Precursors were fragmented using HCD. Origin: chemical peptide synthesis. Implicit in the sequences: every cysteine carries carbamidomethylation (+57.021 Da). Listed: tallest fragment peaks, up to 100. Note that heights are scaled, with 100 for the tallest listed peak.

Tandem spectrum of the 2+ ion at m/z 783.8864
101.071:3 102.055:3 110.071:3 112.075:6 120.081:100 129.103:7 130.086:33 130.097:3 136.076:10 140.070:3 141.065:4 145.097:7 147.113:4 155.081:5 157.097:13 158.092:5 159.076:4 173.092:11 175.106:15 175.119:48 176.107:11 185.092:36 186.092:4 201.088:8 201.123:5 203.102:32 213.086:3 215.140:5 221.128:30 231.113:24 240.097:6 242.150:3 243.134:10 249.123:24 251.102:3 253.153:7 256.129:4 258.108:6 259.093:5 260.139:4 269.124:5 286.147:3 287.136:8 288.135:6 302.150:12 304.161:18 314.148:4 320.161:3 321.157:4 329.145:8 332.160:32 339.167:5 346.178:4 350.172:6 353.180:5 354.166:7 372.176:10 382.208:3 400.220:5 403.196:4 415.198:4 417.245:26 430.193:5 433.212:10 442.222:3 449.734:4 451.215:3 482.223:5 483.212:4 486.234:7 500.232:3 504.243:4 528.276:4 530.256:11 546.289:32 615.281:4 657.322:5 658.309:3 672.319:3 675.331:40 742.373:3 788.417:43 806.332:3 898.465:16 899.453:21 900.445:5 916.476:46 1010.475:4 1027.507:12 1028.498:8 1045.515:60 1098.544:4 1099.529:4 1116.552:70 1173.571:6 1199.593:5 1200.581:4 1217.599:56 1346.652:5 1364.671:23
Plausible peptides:
- TTFTAEQLEELER | almost certain
Modified residues: none | Chemical formula: C67H107N17O26 | Theoretical neutral mass: 1565.7573 Da | Intensity explained: 81% | Measured neutral mass: 1565.758 Da | Stretches of unproven order: none
Interpreted peaks:
mz,ion
101.071,Q immonium
102.055,E immonium
120.081,F immonium
145.097,int TA-CO
155.081,int TA-H2O
158.092,y1-NH3
173.092,int TA
175.106,a2
175.119,y1
185.092,b2-H2O
201.088,int AE
203.102,b2
215.140,int LE-CO
221.128,int TF-CO
231.113,int TF-H2O
240.097,int EQ-H2O
242.150,int QL
243.134,int LE
249.123,int TF
258.108,int EQ
259.093,int EE
286.147,y2-H2O
287.136,y2-NH3
302.150,int FTA-H2O
304.161,y2
320.161,int FTA
329.145,int AEQ
332.160,b3-H2O
350.172,b3
354.166,int LEE-H2O
372.176,int LEE
400.220,y3-NH3
417.245,y3
430.193,int TAEQ
433.212,b4-H2O
449.734,y7-H2O^2
451.215,b4
500.232,int EQLE
504.243,b5-H2O
528.276,y4-H2O
546.289,y4
657.322,y5-H2O
658.309,y5-NH3
675.331,y5
788.417,y6
898.465,y7-H2O
899.453,y7-NH3
916.476,y7
1027.507,y8-H2O
1028.498,y8-NH3
1045.515,y8
1098.544,y9-H2O
1099.529,y9-NH3
1116.552,y9
1199.593,y10-H2O
1200.581,y10-NH3
1217.599,y10
1346.652,y11-H2O
1364.671,y11